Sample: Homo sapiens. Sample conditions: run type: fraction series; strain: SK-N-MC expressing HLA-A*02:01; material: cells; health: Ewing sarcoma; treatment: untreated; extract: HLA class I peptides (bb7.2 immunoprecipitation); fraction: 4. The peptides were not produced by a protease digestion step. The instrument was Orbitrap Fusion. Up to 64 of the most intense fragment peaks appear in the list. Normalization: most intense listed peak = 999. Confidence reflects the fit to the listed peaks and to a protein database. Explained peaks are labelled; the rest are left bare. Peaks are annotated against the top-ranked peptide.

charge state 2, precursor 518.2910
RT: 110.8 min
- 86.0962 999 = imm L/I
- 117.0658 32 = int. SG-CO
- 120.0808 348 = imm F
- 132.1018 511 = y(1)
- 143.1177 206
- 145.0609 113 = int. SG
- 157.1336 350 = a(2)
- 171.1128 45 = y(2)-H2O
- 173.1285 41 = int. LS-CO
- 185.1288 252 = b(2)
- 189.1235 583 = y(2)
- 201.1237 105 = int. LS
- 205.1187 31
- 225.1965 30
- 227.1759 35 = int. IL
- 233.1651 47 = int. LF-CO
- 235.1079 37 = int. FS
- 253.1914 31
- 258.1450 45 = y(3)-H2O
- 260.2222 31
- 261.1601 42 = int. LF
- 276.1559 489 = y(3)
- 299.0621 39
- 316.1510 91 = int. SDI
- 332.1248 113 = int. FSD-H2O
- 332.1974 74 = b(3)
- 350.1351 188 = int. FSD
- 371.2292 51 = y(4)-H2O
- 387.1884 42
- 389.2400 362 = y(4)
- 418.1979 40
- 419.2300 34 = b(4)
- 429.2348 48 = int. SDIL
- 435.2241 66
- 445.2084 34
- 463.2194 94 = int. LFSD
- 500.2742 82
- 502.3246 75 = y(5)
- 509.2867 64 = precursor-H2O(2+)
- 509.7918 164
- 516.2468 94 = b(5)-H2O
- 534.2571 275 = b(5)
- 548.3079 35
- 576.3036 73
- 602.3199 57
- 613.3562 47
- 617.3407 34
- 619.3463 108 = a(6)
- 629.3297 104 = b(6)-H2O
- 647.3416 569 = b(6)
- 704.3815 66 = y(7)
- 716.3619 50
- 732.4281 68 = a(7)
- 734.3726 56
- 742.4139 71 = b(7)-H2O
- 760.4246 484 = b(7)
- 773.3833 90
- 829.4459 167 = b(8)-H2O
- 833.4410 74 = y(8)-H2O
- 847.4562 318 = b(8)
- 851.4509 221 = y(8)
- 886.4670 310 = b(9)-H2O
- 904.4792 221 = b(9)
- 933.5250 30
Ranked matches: {"ALFSDILSGL": "very high"}
PTMs: none
Elemental formula: C48H78N10O15
Intensity explained: 87%
Bonds covered: 8 of 9
Source protein: Squalene monooxygenase (SQLE, Q14534)
Observed mass: 1034.567 Da
Residues whose order the peaks leave open: A1-L2